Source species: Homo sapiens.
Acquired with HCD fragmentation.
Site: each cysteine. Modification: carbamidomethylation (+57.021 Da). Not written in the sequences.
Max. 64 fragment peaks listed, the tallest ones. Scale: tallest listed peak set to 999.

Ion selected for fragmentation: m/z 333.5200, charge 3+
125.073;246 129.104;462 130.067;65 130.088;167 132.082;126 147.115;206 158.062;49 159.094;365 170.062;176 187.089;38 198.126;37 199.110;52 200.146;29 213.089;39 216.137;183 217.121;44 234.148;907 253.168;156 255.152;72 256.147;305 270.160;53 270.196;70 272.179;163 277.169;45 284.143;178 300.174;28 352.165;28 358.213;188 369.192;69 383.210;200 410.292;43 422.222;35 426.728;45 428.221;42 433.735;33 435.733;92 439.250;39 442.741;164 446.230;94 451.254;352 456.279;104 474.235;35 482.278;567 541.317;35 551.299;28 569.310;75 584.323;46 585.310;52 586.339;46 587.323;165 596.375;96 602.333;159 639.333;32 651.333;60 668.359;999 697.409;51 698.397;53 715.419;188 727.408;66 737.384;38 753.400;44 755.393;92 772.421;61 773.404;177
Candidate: PWIRPDSK (0.75); else PWLRPDSK (0.25)
Neutral mass: 997.538 Da
Peaks accounted for (top candidate):
ion	m/z
y1+	147.115
y2+	234.148
y4+	446.230
y5+	602.333
y6+	715.419
y6++	358.213
y7++	451.254
b2+	284.143
b4++	277.169
b6++	383.210
b7++	426.728
y1-H2O+	129.104
y1-NH3+	130.088
y2-H2O+	216.137
y2-NH3+	217.121
y4-H2O+	428.221
y5-H2O+	584.323
y5-NH3+	585.310
y6-H2O+	697.409
y6-NH3+	698.397
y7-NH3++	442.741
a2+	256.147
PD internal	213.089
IR internal	270.196
WI-CO internal	272.179
WI internal	300.174
RPD internal	369.192
WIR internal	456.279
IRPD internal	482.278
immonium W	159.094